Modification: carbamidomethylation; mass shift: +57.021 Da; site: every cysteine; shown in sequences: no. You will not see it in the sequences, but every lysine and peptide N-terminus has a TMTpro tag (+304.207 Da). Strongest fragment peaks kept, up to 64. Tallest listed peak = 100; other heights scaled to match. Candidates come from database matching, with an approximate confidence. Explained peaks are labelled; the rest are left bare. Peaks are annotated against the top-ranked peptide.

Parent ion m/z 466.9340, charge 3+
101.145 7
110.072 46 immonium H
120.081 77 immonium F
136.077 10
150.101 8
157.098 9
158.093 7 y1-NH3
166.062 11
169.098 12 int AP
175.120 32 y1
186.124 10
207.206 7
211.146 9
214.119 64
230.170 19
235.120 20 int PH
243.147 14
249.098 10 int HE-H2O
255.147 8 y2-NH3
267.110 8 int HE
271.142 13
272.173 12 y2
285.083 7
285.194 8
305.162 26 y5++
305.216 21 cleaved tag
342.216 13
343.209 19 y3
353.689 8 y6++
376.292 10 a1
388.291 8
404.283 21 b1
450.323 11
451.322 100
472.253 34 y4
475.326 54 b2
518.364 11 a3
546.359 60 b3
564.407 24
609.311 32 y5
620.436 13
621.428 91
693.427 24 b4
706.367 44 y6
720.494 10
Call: VAAFPHEAPR (almost certain, 99%)
Modified residues: only the fixed ones
Monoisotopic mass: 1397.7740 Da
Error: +4.4 ppm
Explained intensity: 56%
Bonds covered: 9 of 9

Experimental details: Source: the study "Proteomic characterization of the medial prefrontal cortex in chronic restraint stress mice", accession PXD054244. The sample is from Mus musculus. Sample conditions: material: medial prefrontal cortex. Cleavage enzyme: trypsin. Spectra from Orbitrap Fusion Lumos.